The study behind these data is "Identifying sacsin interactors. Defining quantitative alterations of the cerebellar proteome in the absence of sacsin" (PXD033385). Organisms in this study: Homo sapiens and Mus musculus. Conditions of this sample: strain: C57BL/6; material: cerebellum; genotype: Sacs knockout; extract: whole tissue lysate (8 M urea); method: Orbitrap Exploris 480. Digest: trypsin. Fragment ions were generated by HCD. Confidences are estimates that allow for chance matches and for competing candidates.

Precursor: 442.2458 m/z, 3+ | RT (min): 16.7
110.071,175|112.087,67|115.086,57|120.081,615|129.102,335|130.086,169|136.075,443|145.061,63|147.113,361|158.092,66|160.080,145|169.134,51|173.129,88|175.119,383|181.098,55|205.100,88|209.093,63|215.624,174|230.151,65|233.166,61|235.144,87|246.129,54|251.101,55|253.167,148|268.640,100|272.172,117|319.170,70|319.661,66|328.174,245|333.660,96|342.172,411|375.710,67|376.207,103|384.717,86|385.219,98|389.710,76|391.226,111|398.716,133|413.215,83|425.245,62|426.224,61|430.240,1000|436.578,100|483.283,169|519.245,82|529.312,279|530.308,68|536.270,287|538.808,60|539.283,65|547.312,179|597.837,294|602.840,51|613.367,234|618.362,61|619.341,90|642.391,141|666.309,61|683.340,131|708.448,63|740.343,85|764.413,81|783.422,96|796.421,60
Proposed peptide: QNRHFIVPASR
Reliability: 99%
PTMs: none; Precursor mass error: -0.3 ppm; Cleavages seen: 5 of 10; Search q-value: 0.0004; Order not shown by the fragments: Q1-H4, P8-S10
Ion assignments:
m/z 430.240: y(4)
m/z 120.081: Imm-F
m/z 342.172: b(5)(2+)
m/z 175.119: y(1)
m/z 536.270: b(4)
m/z 529.312: y(5)
m/z 110.071: Imm-H
m/z 215.624: y(4)(2+)
m/z 642.391: y(6)
m/z 398.716: b(6)(2+)
m/z 683.340: b(5)
m/z 268.640: b(4)(2+)
m/z 333.660: b(5)-NH3(2+)
m/z 413.215: y(4)-NH3
m/z 519.245: b(4)-NH3
m/z 389.710: b(6)-H2O(2+)
m/z 112.087: Imm-R-NH3
m/z 158.092: y(1)-NH3
m/z 666.309: b(5)-NH3
m/z 796.421: b(6)